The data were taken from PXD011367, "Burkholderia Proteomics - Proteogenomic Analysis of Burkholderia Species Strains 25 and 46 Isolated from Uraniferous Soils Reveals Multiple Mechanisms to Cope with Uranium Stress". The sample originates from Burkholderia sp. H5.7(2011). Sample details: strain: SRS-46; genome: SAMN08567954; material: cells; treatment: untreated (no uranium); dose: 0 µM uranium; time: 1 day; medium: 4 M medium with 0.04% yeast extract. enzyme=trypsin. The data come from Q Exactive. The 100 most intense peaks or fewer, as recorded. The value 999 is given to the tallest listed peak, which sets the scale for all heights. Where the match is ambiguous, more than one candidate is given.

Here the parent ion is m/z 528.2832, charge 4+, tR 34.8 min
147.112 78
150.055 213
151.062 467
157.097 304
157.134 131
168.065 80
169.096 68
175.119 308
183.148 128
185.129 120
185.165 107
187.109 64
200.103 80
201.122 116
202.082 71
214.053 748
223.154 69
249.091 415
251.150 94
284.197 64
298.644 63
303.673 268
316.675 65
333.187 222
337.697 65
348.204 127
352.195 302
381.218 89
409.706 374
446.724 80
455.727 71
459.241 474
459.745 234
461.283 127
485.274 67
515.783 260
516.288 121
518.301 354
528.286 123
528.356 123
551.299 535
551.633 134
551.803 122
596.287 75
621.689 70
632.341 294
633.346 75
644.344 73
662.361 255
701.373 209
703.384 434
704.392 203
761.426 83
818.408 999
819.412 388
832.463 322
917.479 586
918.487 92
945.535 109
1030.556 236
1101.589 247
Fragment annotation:
y8 818.41
y9 917.48
y11^2 551.30
y9^2 459.24
y7 703.38
b2 249.09
y8+i 819.41
y8^2 409.71
y5 518.30
y1 175.12
y7^2 352.20
y6 632.34
y10^2 515.78
int(PLHISN) 662.36
y11 1101.59
y10 1030.56
y9^2+i 459.75
y3 333.19
y14^2 701.37
y7+i 704.39
int(AL-CO) 157.13
int(PLH) 348.20
y4 461.28
y11^2+i 551.80
y10^2+i 516.29
int(AL) 185.13
int(IS) 201.12
int(LH) 251.15
y9+i 918.49
b8-H2O^2 446.72
b5 596.29
y6+i 633.35
b8^2 455.73
int(SN) 202.08
int(LH-CO) 223.15
y6^2 316.68
int(VAL) 284.20
b5^2 298.64
Best match: TM[+15.9949]PLHISNVALVDANGKASR
Probability correct: 99%
Other contenders: none found
Chemical formula: C89H152N28O29S
Monoisotopic mass: 2109.1001 Da
Error: +1.7 ppm
Bonds covered: 14 of 19
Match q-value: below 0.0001
Measured neutral mass: 2109.104 Da
Order taken from the database: T1-M2, P3-H5, S7-N8, A18-S19